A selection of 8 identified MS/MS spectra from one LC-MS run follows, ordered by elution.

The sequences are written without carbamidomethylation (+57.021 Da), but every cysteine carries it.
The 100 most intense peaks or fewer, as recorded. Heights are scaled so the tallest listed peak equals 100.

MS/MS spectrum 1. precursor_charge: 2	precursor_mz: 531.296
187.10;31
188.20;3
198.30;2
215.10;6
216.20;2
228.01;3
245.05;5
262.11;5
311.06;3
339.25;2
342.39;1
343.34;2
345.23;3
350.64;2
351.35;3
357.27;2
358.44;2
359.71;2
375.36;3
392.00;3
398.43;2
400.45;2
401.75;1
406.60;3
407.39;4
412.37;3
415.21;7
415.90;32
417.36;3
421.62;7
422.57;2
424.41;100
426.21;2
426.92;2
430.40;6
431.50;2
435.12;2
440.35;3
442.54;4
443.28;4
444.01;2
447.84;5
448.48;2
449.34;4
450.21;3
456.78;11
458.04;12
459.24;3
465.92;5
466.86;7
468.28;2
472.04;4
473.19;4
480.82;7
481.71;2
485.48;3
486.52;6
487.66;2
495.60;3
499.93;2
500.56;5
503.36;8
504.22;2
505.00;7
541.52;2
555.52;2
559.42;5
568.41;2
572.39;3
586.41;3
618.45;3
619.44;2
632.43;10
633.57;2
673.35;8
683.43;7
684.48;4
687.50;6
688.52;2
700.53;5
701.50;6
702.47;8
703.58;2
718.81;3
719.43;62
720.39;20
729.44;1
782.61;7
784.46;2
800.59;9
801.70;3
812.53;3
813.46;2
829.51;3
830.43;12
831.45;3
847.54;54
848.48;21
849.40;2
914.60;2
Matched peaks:
y(2): 262.11
y(3): 375.36
y(4): 503.36
y(5): 632.43
y(6): 719.43
y(7): 847.54
y(7)(2+): 424.41
b(4): 430.40
b(5): 559.42
b(6): 687.50
b(7): 800.59
b(8)(2+): 458.04
y(6)-H2O: 701.50
y(7)-H2O: 829.51
y(7)-NH3: 830.43
b(4)-H2O: 412.37
b(7)-H2O: 782.61
a(2): 187.10
b(4) iso1: 431.50
y(4) iso1: 504.22
y(5) iso1: 633.57
b(6) iso1: 688.52
y(6) iso1: 720.39
b(7) iso1: 801.70
y(7)-NH3 iso1: 831.45
y(7) iso1: 848.48
Peptide: TIKSEKLNE
Conf.: confident
Modified residues: none | Monoisotopic mass: 1060.5764 Da | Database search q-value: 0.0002 | Taxon: Schizosaccharomyces pombe | Stretches of unproven order: T1-I2

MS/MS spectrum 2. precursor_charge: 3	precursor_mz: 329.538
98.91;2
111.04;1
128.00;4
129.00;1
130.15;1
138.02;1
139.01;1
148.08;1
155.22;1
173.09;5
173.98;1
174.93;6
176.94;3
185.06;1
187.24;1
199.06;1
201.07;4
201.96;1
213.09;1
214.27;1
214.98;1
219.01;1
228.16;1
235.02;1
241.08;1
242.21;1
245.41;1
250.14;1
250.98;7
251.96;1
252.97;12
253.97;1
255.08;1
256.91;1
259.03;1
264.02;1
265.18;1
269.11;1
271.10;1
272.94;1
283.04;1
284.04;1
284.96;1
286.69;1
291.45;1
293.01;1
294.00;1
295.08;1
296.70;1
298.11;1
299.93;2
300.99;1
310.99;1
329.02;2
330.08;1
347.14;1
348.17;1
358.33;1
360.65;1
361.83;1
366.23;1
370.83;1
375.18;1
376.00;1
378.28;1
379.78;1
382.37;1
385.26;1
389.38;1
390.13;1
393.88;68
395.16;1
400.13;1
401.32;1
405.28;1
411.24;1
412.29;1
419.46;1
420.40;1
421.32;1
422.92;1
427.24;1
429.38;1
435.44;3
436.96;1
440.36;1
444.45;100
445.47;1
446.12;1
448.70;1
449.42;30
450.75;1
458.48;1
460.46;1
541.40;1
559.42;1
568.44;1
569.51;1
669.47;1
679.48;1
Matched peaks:
y(7)(2+): 393.88
y(8)(2+): 444.45
y(8)-H2O(2+): 435.44
a(2): 173.09
Peptide: VTARVIKAE
Conf.: fairly confident
Modified residues: none | Monoisotopic mass: 985.5920 Da | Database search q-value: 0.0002 | Taxon: Schizosaccharomyces pombe | Stretches of unproven order: A3-E9

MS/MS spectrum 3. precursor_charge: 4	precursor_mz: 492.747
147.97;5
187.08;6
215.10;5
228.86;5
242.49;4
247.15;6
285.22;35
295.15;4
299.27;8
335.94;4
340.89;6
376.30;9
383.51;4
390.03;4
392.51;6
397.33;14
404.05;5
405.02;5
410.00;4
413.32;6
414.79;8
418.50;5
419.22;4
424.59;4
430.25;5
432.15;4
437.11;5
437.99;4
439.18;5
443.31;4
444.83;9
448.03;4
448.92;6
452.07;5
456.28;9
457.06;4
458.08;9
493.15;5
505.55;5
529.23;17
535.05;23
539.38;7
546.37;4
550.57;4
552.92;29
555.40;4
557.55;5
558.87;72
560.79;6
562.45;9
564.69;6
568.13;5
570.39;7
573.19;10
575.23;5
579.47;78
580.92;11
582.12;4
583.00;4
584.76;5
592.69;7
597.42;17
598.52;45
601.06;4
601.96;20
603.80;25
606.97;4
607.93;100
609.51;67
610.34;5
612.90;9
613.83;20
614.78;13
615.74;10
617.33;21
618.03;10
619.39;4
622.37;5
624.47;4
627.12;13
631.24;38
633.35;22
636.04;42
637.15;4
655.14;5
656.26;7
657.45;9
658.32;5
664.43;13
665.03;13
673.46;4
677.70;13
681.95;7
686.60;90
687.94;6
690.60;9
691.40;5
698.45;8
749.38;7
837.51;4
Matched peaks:
y(1): 147.97
y(2): 295.15
y(10)(2+): 579.47
y(11)(2+): 636.04
y(12)(2+): 686.60
y(12)(3+): 458.08
y(16)(3+): 609.51
y(17)(3+): 633.35
b(4): 413.32
b(6): 597.42
b(6)(2+): 299.27
b(7): 698.45
b(15)(3+): 535.05
b(16)(3+): 558.87
b(17)(3+): 607.93
a(5): 456.28
Peptide: AANRAITLGDRNPHDAFE
Conf.: confident
Modified residues: none | Monoisotopic mass: 1966.9609 Da | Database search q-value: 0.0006 | Taxon: Schizosaccharomyces pombe | Stretches of unproven order: N3-R4, A5-I6, G9-D15

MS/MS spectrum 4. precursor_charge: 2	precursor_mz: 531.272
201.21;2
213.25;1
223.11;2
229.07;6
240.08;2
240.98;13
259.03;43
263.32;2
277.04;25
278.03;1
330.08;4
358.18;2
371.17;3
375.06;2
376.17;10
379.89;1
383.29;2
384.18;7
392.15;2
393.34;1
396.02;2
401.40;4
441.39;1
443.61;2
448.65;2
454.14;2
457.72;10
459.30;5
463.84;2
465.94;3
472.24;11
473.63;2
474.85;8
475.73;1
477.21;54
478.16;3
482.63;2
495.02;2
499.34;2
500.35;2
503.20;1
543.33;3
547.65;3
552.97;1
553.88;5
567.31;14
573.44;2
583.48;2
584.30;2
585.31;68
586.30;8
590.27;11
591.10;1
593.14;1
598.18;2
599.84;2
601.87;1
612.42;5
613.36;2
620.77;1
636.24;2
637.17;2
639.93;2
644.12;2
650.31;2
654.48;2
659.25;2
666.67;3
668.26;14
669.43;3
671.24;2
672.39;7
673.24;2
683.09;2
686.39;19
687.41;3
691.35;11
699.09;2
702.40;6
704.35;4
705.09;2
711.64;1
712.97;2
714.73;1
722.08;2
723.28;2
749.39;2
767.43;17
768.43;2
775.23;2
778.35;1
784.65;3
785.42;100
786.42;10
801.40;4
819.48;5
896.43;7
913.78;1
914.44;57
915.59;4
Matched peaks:
y(2): 277.04
y(3): 376.17
y(4): 477.21
y(5): 590.27
y(6): 691.35
y(7): 819.48
b(3): 371.17
b(4): 472.24
b(5): 585.31
b(6): 686.39
b(7): 785.42
b(8): 914.44
b(8)(2+): 457.72
y(7)-H2O: 801.40
b(4)-H2O: 454.14
b(5)-H2O: 567.31
b(6)-H2O: 668.26
b(7)-H2O: 767.43
b(8)-H2O: 896.43
y(4) iso1: 478.16
b(5) iso1: 586.30
y(5) iso1: 591.10
b(6) iso1: 687.41
b(7) iso1: 786.42
b(8) iso1: 915.59
Peptide: (+42.01)-AEKTITVEE
Conf.: confident
Modified residues: acetylation on the N-terminus | Monoisotopic mass: 1060.5288 Da | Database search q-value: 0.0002 | Taxon: Schizosaccharomyces pombe | Stretches of unproven order: A1-E2

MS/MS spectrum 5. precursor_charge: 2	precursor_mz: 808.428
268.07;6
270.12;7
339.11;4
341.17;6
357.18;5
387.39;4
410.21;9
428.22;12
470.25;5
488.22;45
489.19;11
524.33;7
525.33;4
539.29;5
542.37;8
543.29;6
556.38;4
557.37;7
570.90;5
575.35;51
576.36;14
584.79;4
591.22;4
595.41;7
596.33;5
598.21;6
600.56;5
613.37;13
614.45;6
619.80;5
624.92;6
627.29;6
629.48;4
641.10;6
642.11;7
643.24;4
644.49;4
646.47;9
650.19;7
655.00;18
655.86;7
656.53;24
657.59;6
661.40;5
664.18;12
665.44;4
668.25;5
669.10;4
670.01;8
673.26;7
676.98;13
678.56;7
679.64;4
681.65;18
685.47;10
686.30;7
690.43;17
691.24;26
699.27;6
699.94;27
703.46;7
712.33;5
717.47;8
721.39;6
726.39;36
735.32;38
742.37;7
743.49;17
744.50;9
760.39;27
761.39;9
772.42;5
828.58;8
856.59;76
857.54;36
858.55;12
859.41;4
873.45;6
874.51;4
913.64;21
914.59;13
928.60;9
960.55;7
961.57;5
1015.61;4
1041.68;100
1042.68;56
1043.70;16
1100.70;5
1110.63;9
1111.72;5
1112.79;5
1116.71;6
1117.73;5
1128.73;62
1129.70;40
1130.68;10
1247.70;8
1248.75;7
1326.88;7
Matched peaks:
y(5): 488.22
y(6): 575.35
y(7): 703.46
y(8): 760.39
y(9): 873.45
y(10): 960.55
y(11): 1116.71
y(12): 1247.70
b(6): 656.53
b(7): 743.49
b(8): 856.59
b(9): 913.64
b(10): 1041.68
b(11): 1128.73
b(12)(2+): 613.37
b(13): 1326.88
b(13)(2+): 664.18
b(15)(2+): 735.32
y(5)-H2O: 470.25
y(6)-H2O: 557.37
y(7)-H2O: 685.47
y(8)-H2O: 742.37
b(7)-NH3: 726.39
b(11)-H2O: 1110.63
a(8): 828.58
a(11): 1100.70
y(5) iso1: 489.19
y(6) iso1: 576.36
b(6) iso1: 657.59
b(7) iso1: 744.50
y(8) iso1: 761.39
b(8) iso1: 857.54
y(9) iso1: 874.51
b(9) iso1: 914.59
y(10) iso1: 961.57
b(10) iso1: 1042.68
y(11) iso1: 1117.73
b(11) iso1: 1129.70
y(12) iso1: 1248.75
Peptide: LGVVMRSLGQSPTAAE
Conf.: confident
Modified residues: none | Monoisotopic mass: 1614.8399 Da | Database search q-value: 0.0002 | Taxon: Schizosaccharomyces pombe | Stretches of unproven order: L1-V4

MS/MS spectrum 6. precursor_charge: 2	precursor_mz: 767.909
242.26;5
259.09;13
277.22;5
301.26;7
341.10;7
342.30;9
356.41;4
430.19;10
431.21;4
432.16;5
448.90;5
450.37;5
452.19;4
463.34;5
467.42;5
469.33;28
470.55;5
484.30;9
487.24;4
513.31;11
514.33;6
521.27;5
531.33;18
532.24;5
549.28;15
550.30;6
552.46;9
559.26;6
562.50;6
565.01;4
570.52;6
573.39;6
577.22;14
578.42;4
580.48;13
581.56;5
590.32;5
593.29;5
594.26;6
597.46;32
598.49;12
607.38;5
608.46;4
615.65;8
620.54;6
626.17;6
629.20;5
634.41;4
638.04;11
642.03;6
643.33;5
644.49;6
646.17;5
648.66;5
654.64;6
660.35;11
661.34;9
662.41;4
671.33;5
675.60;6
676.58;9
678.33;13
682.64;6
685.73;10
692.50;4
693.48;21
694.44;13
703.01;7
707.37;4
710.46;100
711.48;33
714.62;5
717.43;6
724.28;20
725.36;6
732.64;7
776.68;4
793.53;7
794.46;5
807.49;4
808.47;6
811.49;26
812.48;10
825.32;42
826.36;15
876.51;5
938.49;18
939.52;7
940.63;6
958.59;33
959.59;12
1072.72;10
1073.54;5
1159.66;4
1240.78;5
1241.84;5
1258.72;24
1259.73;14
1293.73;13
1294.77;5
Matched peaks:
y(2): 277.22
y(4): 463.34
y(5): 577.22
y(6): 724.28
y(7): 825.32
y(8): 938.49
y(11): 1293.73
b(2): 242.26
b(4): 484.30
b(5): 597.46
b(6): 710.46
b(7): 811.49
b(8): 958.59
b(9): 1072.72
b(10): 1159.66
b(11): 1258.72
y(2)-H2O: 259.09
y(5)-H2O: 559.26
y(6)-NH3: 707.37
b(6)-H2O: 692.50
b(6)-NH3: 693.48
b(7)-H2O: 793.53
b(11)-H2O: 1240.78
a(3): 342.30
b(10)(2+) or b(5)-NH3: 580.48
y(5) iso1: 578.42
b(5) iso1: 598.49
b(6) iso1: 711.48
y(6) iso1: 725.36
b(7) iso1: 812.48
y(7) iso1: 826.36
y(8) iso1: 939.52
b(8) iso1: 959.59
b(9) iso1: 1073.54
b(11) iso1: 1259.73
y(11) iso1: 1294.77
Peptide: LQKNIITFNSVEE
Conf.: confident
Modified residues: none | Monoisotopic mass: 1533.8039 Da | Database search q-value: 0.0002 | Taxon: Schizosaccharomyces pombe | Stretches of unproven order: L1-Q2, K3-N4

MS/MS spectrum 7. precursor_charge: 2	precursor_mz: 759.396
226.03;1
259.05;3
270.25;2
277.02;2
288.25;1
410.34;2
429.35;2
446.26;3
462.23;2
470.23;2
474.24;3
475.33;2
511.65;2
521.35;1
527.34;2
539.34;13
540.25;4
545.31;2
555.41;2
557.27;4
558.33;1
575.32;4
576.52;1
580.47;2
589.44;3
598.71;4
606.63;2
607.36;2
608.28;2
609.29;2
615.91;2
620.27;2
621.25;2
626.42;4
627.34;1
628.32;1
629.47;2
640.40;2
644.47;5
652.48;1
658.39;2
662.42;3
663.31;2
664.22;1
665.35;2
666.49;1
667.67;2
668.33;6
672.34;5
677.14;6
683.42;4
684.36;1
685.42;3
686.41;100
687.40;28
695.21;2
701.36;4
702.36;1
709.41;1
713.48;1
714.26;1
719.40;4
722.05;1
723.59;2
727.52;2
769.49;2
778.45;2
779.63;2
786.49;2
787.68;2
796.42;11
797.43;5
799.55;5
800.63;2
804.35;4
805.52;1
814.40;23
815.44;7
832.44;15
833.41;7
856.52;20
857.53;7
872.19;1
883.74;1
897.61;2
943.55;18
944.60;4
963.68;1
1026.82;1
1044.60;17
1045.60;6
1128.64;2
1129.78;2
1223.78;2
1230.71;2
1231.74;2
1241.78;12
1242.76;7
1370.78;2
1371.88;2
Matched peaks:
y(5): 589.44
y(6): 686.41
y(7): 799.55
y(8): 856.52
y(9): 943.55
y(10): 1044.60
y(11): 1230.71
y(11)(2+): 615.91
b(4): 474.24
b(5): 575.32
b(6): 662.42
b(7): 719.40
b(8): 832.44
b(12): 1241.78
b(13): 1370.78
y(2)-H2O: 259.05
y(6)-H2O: 668.33
b(3)-H2O: 270.25
b(5)-H2O: 557.27
b(6)-H2O: 644.47
b(7)-H2O: 701.36
b(8)-H2O: 814.40
a(4): 446.26
b(4) iso1: 475.33
b(5)-H2O iso1: 558.33
b(5) iso1: 576.52
y(6) iso1: 687.40
b(7)-H2O iso1: 702.36
y(7) iso1: 800.63
b(8) iso1: 833.41
y(8) iso1: 857.53
y(9) iso1: 944.60
y(10) iso1: 1045.60
y(11) iso1: 1231.74
b(12) iso1: 1242.76
b(13) iso1: 1371.88
Peptide: SSLWTSGIPKALEE
Conf.: confident
Modified residues: none | Monoisotopic mass: 1516.7773 Da | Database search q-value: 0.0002 | Taxon: Schizosaccharomyces pombe | Stretches of unproven order: S1-L3, K10-L12

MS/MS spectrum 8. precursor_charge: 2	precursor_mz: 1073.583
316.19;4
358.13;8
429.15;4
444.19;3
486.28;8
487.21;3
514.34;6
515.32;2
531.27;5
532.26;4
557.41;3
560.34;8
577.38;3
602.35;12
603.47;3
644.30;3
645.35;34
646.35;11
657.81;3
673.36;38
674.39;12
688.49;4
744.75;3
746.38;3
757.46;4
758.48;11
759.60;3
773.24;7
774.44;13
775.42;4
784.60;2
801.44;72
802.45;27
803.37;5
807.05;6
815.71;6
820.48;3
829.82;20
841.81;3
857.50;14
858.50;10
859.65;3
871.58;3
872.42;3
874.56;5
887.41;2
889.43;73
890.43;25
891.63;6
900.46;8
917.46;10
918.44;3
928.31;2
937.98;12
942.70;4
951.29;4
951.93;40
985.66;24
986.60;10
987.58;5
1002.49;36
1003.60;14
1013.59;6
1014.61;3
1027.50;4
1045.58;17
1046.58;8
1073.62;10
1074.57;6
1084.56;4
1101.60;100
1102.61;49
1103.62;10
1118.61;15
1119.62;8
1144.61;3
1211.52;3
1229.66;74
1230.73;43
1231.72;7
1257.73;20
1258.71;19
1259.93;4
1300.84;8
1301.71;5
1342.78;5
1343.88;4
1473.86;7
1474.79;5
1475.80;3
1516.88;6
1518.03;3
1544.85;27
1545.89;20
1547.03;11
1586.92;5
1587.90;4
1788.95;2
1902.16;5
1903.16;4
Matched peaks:
y(5): 602.35
y(6): 673.36
y(7): 820.48
y(8): 917.46
y(9): 1045.58
y(10): 1144.61
y(11): 1257.73
b(4): 514.34
b(6): 774.44
b(7): 889.43
b(8): 1002.49
b(9): 1101.60
b(10): 1229.66
b(12): 1473.86
b(13): 1544.85
y(8)-NH3: 900.46
y(9)-H2O: 1027.50
b(5)-NH3: 644.30
b(6)-NH3: 757.46
b(7)-H2O: 871.58
b(9)-NH3: 1084.56
a(4): 486.28
a(6): 746.38
a(13): 1516.88
y(16)(2+) or b(16)(2+): 951.93
b(4) iso1: 515.32
y(5) iso1: 603.47
y(6) iso1: 674.39
b(6) iso1: 775.42
b(7) iso1: 890.43
y(8) iso1: 918.44
b(8) iso1: 1003.60
y(9) iso1: 1046.58
b(9) iso1: 1102.61
b(10) iso1: 1230.73
y(11) iso1: 1258.71
b(12) iso1: 1474.79
b(13) iso1: 1545.89
Peptide: (+42.01)-SDLRFLDLVKPFAPFLPE
Conf.: confident
Modified residues: acetylation on the N-terminus | Monoisotopic mass: 2145.1510 Da | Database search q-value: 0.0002 | Taxon: Schizosaccharomyces pombe | Stretches of unproven order: S1-R4, F5-L6, P14-E18

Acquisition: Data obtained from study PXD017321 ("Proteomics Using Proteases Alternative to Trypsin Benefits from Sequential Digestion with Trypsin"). The sample was taken from Schizosaccharomyces pombe OY26. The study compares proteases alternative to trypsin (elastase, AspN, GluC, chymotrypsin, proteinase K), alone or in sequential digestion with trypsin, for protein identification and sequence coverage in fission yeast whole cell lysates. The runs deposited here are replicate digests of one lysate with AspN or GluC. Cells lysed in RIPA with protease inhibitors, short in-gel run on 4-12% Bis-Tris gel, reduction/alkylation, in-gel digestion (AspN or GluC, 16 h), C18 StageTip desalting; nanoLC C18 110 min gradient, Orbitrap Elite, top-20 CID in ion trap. Protein cleavage by Glu-C. Fragment spectra were generated by CID and measured on LTQ Orbitrap Elite. Fragment m/z values are accurate only to about 0.5.